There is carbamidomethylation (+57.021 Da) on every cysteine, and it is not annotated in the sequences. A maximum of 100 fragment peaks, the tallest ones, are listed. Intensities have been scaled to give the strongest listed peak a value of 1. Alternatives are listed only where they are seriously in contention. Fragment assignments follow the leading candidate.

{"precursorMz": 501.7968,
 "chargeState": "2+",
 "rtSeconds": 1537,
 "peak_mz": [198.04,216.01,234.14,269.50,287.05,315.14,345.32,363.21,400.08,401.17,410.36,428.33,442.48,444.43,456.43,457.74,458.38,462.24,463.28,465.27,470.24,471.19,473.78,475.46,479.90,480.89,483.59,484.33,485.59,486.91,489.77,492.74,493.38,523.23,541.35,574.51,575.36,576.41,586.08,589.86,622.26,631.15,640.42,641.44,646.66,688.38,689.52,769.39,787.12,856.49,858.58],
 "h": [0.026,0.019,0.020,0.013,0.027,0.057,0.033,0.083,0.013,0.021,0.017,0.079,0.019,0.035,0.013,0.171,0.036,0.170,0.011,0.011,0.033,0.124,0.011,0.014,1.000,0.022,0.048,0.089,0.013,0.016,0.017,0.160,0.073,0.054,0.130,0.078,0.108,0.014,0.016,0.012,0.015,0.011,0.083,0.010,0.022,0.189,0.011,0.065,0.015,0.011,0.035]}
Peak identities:
y3 +ESK	363.21
y4 +V	462.24
y5 +L	575.36
y6 +L	688.38
y8 +AV	858.58
b4	315.14
b5 +L	428.33
b6 +L	541.35
b7 +V	640.42
b8 +E	769.39
b3-H2O	198.04
b6-H2O	523.23
parent-H2O(2+)	492.74
y4 iso1	463.28
y5 iso1	576.41
b7 iso1	641.44
y6 iso1	689.52
Peptide: GSAVLLVESK 0.99
PTMs: none; Formula: C44H79N11O15; Calculated mass: 1001.5757 Da; Precursor error: +3.3 ppm; Backbone bonds with an ion: 6 of 9; Taxon: Trypanosoma brucei

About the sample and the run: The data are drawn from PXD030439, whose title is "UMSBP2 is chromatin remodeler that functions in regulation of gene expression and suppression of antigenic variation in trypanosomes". Species sampled: Trypanosoma brucei. Experimental condition: material: cell lysate; treatment: affinity pull-down with TbUMSBP2 bait; extract: high-salt eluate, SDS-PAGE gel band, tryptic digest. The proteins were cleaved with trypsin. Mass spectrometer: LTQ Orbitrap. Fragmentation method: CID. Fragments were measured at unit resolution, so match them within 0.5 m/z.